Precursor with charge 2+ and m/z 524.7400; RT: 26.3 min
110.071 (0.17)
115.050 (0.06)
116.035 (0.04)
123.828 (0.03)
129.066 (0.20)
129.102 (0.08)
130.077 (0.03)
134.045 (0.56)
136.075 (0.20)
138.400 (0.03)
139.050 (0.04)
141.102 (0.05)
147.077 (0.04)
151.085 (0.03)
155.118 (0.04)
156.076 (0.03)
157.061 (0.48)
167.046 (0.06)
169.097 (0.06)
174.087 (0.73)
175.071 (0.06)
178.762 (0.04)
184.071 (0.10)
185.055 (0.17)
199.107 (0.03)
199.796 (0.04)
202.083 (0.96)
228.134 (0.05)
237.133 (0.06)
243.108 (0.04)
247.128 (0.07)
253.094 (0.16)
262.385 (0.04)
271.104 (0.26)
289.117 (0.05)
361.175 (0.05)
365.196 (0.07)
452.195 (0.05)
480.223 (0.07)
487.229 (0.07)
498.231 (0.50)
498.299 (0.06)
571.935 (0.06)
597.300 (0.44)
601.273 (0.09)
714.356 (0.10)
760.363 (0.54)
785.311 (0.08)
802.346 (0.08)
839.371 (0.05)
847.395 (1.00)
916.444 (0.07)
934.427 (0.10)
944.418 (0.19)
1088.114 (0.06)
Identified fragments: {"134.05": "y(1)", "247.13": "y(2)", "361.18": "y(4)", "498.23": "y(5)", "597.30": "y(6)", "760.36": "y(7)", "847.40": "y(8)", "934.43": "y(9)", "202.08": "b(2)", "289.12": "b(3)", "802.35": "b(8)", "116.04": "y(1)-H2O", "480.22": "y(5)-H2O", "184.07": "b(2)-H2O", "185.06": "b(2)-NH3", "271.10": "b(3)-H2O", "174.09": "a(2)", "115.05": "int(GG)", "147.08": "int(SS-CO)", "157.06": "int(SS-H2O)", "175.07": "int(SS)", "228.13": "int(GGL)", "237.13": "int(VH)", "365.20": "int(HGGL)", "487.23": "int(SYVH)", "110.07": "imm(H)", "136.08": "imm(Y)"}
Call: NSSYVHGGLD
Assignment confidence: confident
Other candidates: n/a
Modifications: none
Formula: C44H65N13O17
Intensity explained: 79%
Bonds covered: 8 of 9
Protein: Ras GTPase-activating protein-binding protein 1 (G3BP1, Q13283)
Species: Homo sapiens
Order taken from the database: none

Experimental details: Sample organism: Homo sapiens. Peptide fragmentation: HCD.